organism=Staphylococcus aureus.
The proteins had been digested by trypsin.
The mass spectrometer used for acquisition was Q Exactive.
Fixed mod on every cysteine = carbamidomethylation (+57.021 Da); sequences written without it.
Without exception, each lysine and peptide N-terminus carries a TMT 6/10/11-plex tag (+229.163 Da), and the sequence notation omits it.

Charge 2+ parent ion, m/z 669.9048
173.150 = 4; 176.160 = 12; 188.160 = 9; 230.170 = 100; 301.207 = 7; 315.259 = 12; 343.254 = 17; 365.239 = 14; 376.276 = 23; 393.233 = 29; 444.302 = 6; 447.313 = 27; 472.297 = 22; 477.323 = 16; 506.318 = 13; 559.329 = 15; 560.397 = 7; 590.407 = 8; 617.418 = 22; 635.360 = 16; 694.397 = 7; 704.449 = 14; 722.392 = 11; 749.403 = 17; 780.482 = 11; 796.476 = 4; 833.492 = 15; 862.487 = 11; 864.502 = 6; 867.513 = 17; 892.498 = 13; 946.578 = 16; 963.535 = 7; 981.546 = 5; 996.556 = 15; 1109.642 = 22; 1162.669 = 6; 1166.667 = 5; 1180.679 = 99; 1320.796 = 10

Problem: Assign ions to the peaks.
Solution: 376.28 is y1, 477.32 is y2, 590.41 is y3, 704.45 is y4, 833.49 is y5, 946.58 is y6, 393.23 is b1, 506.32 is b2, 635.36 is b3, 749.40 is b4, 862.49 is b5, 963.54 is b6, 365.24 is a1, 230.17 is tag ion

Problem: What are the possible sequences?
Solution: YIENLTK - 0.99

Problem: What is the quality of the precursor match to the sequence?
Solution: Error -0.7 ppm vs. calculated m/z 669.9053.

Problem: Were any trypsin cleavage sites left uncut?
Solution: None were missed.